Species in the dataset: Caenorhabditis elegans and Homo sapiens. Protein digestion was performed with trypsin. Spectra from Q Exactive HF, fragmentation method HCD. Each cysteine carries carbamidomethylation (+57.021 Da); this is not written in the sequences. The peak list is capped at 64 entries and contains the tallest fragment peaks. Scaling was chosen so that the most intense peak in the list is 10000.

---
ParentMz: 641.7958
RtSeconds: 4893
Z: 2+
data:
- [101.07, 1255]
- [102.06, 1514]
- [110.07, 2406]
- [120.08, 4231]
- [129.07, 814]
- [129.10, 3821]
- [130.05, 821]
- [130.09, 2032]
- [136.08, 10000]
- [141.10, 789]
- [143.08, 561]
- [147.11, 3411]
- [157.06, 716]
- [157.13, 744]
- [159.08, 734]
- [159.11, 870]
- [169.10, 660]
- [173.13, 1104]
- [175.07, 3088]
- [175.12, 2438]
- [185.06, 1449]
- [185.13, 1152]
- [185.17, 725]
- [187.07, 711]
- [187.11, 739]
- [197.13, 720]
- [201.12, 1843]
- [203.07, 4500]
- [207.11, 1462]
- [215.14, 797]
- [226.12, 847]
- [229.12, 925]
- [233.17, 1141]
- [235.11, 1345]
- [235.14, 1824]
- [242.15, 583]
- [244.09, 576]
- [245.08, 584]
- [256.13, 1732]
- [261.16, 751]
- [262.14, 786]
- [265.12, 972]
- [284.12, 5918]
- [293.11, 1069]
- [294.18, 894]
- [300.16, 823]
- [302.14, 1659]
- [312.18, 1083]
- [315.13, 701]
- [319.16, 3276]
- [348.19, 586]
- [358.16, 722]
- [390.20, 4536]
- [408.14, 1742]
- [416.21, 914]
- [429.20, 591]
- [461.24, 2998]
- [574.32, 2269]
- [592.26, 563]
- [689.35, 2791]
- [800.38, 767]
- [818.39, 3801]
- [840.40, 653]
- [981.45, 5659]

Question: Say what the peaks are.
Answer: 101.07 = internal AG-CO, 102.06 = imm E, 129.07 = internal AG, 129.10 = y(1)-H2O, 130.09 = y(1)-NH3, 136.08 = imm Y, 143.08 = internal AA, 147.11 = y(1), 157.13 = internal LA-CO, 159.11 = internal SV-CO, 169.10 = internal SV-H2O, 175.07 = a(2), 185.06 = b(2)-H2O, 185.13 = internal LA, 187.11 = internal SV, 201.12 = internal DL-CO, 203.07 = b(2), 229.12 = internal DL, 244.09 = internal AGD, 245.08 = internal ED, 262.14 = y(2), 265.12 = internal YE-CO, 284.12 = b(3)-H2O, 293.11 = internal YE, 300.16 = internal DLA, 302.14 = b(3), 315.13 = internal AAGD, 319.16 = y(3), 358.16 = internal EDL, 390.20 = y(4), 408.14 = internal YED, 429.20 = internal EDLA, 461.24 = y(5), 574.32 = y(6), 689.35 = y(7), 800.38 = y(8)-H2O, 818.39 = y(8), 981.45 = y(9)

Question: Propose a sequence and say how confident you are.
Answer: DSVYEDLAAGDK
Estimated confidence: 0.99

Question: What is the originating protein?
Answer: Variable outer membrane protein (CELE_F10C1.3, Q19288, Caenorhabditis elegans), residues 33 to 44; the same sequence is also encoded elsewhere (other genes: 1).

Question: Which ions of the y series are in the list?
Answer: y1, y2, y3, y4, y5, y6, y7, y8 and y9.

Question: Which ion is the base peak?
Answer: mz=136.08; ion=imm Y; description=the immonium ion of tyrosine